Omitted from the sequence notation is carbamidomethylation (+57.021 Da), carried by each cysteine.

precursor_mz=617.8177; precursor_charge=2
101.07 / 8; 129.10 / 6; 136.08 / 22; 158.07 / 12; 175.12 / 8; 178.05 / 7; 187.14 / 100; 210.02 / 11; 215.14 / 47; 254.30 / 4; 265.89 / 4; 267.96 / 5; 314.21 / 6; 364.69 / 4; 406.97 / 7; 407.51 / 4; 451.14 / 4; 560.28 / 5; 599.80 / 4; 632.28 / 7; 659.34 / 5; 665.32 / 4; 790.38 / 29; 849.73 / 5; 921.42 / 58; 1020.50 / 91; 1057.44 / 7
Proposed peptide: TIVMNDCIIR
P(correct): 90%
PTMs: only the fixed ones
Molecular formula: C51H91N15O16S2
Precursor error: -0.1 ppm
Cleavages seen: 4 of 9
Precursor neutral mass: 1233.621 Da
Stretches of unproven order: T1-I2, N5-I9
Marked peaks: 175.12 -> y1, 187.14 -> a2, 215.14 -> b2, 314.21 -> b3, 790.38 -> y6, 921.42 -> y7, 1020.50 -> y8

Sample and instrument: Species sampled: Homo sapiens. The sample: strain: HEK293; material: nuclear extract; extract: biotinylated RNA oligonucleotide pull-down. Protease used: trypsin. MS instrument: Q Exactive. Peaks come from MaxQuant's processed lists, in which most multiply charged fragments are given as 1+.